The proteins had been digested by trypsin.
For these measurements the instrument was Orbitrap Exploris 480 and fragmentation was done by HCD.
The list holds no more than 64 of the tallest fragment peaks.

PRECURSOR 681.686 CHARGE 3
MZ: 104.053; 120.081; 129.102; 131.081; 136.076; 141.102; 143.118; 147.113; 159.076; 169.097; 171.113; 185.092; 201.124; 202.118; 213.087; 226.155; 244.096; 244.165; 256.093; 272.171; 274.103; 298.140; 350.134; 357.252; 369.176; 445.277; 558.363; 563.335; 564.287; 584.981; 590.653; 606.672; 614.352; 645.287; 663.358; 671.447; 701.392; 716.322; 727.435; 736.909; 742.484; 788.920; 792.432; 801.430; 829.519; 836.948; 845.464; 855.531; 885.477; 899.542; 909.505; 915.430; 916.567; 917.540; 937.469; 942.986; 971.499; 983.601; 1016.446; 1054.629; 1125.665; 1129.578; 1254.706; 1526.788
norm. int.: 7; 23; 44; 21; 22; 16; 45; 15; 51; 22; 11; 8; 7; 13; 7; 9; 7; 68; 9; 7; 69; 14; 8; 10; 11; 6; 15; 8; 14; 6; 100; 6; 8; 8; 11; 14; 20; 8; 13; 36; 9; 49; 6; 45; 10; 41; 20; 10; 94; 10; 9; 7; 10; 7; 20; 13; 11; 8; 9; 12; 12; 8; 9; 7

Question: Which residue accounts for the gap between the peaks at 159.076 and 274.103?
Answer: Between the peaks lies a gap of 115.027, matching aspartate (D), for which the residue mass is 115.027.

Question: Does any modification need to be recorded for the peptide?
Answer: None.

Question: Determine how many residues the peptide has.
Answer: 19 residues.

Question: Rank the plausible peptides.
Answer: TGDPAEAFEAAQKLQELPK
Confidence: very high

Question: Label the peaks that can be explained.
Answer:
y(16)(3+): 590.653
y(16)(2+): 885.477
b(3): 274.103
y(2): 244.165
b(2): 159.076
y(14)(2+): 801.430
y(1)-H2O: 129.102
y(15)(2+): 836.948
y(13)(2+): 736.909
F immonium: 120.081
internal-PA: 169.097
a(2): 131.081
y(12)(2+): 701.392
internal-PA-CO: 141.102
y(1): 147.113
internal-PAE: 298.140
y(6): 727.435
y(17)(2+): 942.986
y(10): 1125.665
y(9): 1054.629
internal-PAEA: 369.176
y(18)(2+): 971.499
y(3): 357.252
y(7): 855.531
y(11): 1254.706
y(2)-H2O: 226.155
b(3)-H2O: 256.093
y(10)(2+): 563.335
y(5): 614.352
internal-DP-CO: 185.092
internal-PAEAFE: 645.287
internal-DP: 213.087
y(14)-H2O(2+): 792.432